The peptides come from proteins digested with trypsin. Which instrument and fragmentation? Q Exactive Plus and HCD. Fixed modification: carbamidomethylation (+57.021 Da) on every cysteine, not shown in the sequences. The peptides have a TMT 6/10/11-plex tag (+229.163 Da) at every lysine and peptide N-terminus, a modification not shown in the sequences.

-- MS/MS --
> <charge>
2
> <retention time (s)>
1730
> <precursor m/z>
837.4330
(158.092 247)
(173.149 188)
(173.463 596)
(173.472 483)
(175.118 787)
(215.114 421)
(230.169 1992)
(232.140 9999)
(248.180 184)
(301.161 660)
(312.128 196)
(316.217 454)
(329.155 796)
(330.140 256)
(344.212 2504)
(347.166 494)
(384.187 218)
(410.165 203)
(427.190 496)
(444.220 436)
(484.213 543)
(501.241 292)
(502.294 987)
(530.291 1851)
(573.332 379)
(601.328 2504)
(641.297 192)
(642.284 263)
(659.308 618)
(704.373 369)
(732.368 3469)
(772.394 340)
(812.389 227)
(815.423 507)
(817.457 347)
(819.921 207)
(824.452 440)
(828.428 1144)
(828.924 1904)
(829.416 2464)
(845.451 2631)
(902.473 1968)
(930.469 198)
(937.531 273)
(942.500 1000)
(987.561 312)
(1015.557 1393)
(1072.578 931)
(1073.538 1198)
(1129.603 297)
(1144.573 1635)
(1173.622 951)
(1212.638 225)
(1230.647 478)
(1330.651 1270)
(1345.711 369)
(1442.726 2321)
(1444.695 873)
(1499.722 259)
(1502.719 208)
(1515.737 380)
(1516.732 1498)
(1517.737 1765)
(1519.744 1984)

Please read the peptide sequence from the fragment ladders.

Given a precursor m/z of 837.4330 and a charge of 2+, the neutral mass equals 1672.851 Da.

y ladder as read from the C-terminus, with water plus a proton (19.018) as the base:
y1 175.118: +156.100 = R
y2 232.140: +57.022 = G
y3 347.166: +115.026 = tentatively D
y4 444.220: +97.054 = P
y5 501.241: +57.021 = G
y7 659.308: +158.067 = maybe A + S, or G + T; order not shown
y8 772.394: +113.086 = L/I
y9 829.416: +57.022 = G
y10 942.500: +113.084 = L/I
y11 1073.538: +131.038 = M
y12 1144.573: +71.035 = A
y13 1330.651: +186.078 = W
Subtract the last y ion from the whole peptide (MH+): 343.21 = N with the terminal +229.16

Series: b; read from: N-terminus; start: a proton (1.007):
b1 344.212: +343.205 = N with the terminal +229.16
b2 530.291: +186.079 = W
b3 601.328: +71.037 = A
b4 732.368: +131.040 = M
b5 845.451: +113.083 = L/I
b6 902.473: +57.022 = G
b7 1015.557: +113.084 = L/I
b8 1072.578: +57.021 = G
b9 1173.622: +101.044 = T
b10 1230.647: +57.025 = G
b12 1442.726: +212.079 = maybe D + P; order not shown
The whole peptide (MH+ - H2O) lies 213.12 above the last b ion, matching maybe G + R, or N + V; order not shown

These singly charged ions give only part of the sequence: NWAMLGLGTGP[gap 115.026]GR. Read L as L or I.

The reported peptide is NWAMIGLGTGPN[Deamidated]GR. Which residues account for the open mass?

- N[Deamidated]: calculated 115.027, observed 115.026
Peptide mass: 1672.856 Da (calculated).

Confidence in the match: 0.99
Fragment assignments: 175.12 = y1, 232.14 = y2, 347.17 = y3, 444.22 = y4, 501.24 = y5, 659.31 = y7, 772.39 = y8, 829.42 = y9, 942.50 = y10, 1073.54 = y11, 1144.57 = y12, 1330.65 = y13, 344.21 = b1, 530.29 = b2, 601.33 = b3, 732.37 = b4, 845.45 = b5, 902.47 = b6, 1015.56 = b7, 1072.58 = b8, 1173.62 = b9, 1230.65 = b10, 1442.73 = b12, 158.09 = y1-NH3, 215.11 = y2-NH3, 329.16 = y3-H2O, 330.14 = y3-NH3, 427.19 = y4-NH3, 484.21 = y5-NH3, 641.30 = y7-H2O, 642.28 = y7-NH3, 812.39 = y9-NH3, 1212.64 = b10-H2O, 316.22 = a1, 502.29 = a2, 573.33 = a3, 704.37 = a4, 817.46 = a5, 987.56 = a7, 828.43 = prec-H2O 2+, 828.92 = prec-NH3 2+, 230.17 = tag ion